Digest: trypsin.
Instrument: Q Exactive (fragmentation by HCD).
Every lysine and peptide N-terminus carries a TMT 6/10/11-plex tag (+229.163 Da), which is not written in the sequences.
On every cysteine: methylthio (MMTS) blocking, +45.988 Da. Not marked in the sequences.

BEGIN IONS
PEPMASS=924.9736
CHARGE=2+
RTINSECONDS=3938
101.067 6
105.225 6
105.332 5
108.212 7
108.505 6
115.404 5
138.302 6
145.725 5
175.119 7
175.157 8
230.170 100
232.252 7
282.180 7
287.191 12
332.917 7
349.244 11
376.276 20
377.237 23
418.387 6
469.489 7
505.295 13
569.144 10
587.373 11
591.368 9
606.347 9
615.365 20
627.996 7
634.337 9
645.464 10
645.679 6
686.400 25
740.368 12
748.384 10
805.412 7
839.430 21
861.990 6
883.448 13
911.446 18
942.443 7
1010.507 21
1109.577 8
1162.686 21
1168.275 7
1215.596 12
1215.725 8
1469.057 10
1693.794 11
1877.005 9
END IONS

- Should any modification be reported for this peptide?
  Modifications to report: none.

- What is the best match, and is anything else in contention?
  FQEGGYVVCNTK
Confidence in the match: confident
Other contenders: none found

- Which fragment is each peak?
  tag ion at 230.170; a1 at 349.244; y1 at 376.276; b1 at 377.237; b2 at 505.295; y3 at 591.368; a3 at 606.347; b3 at 634.337; y4 at 740.368; b5 at 748.384; y5 at 839.430; a6 at 883.448; b6 at 911.446; b7 at 1010.507; b8 at 1109.577; y9 at 1215.596

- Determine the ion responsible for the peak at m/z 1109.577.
  The annotation at m/z 1109.577 is b8, which stands for the first 8 residues (FQEGGYVV), charge 1+.

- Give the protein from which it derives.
  Galectin (A0A5F9CV04), residues 120 to 131 (shared; other genes: 4).

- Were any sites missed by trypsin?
  No.